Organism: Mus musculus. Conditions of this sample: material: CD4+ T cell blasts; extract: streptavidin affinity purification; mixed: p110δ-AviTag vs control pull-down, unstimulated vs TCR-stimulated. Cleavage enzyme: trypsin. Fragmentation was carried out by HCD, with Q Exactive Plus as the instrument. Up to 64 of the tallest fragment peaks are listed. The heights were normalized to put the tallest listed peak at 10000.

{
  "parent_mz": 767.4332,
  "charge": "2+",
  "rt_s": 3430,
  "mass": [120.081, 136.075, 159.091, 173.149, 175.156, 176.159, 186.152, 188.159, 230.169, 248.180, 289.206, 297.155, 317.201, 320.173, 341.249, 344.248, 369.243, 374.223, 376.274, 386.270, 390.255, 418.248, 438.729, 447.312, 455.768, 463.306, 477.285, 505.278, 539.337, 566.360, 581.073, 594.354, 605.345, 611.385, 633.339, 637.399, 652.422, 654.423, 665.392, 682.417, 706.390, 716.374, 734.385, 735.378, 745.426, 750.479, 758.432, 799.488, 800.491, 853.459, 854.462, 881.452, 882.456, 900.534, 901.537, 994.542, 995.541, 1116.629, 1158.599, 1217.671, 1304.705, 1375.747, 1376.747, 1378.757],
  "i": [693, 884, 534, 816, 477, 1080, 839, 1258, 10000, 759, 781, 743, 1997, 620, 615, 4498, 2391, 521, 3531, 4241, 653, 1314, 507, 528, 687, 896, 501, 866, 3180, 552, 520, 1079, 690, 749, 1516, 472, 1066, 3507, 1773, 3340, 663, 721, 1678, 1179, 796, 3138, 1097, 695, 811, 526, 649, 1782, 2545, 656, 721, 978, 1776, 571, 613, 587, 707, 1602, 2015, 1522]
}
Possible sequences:
- (+229.16)-STSQTFIYK(+229.16) picked at isotope +1	0.90
Modified residues: a TMT 6/10/11-plex tag on the N-terminus and a TMT 6/10/11-plex tag on K9
Elemental formula: C65[13C]8H115N13[15N]2O20
Monoisotopic mass: 1531.8652 Da
Cleavages seen: 8 of 8
Protein: Lysine-specific histone demethylase 1A (Kdm1a, Q6ZQ88)
Residues: 610-618
Protein's organism: Mus musculus
Measured neutral mass: 1532.852 Da (M+1 peak)
Order taken from the database: none
Interpreted peaks: immonium F at 120.081, immonium Y at 136.075, tag ion at 230.169, a1 at 289.206, b1 at 317.201, y1 at 376.274, a2 at 390.255, b2 at 418.248, a3 at 477.285, b3 at 505.278, y2 at 539.337, a4 at 605.345, b4 at 633.339, y3 at 652.422, a5 at 706.390, b5-H2O at 716.374, b5 at 734.385, y4 at 799.488, y4 M+1 at 800.491, a6 at 853.459, a6 M+1 at 854.462, b6 at 881.452, b6 M+1 at 882.456, y5 at 900.534, y5 M+1 at 901.537, b7 at 994.542, b7 M+1 at 995.541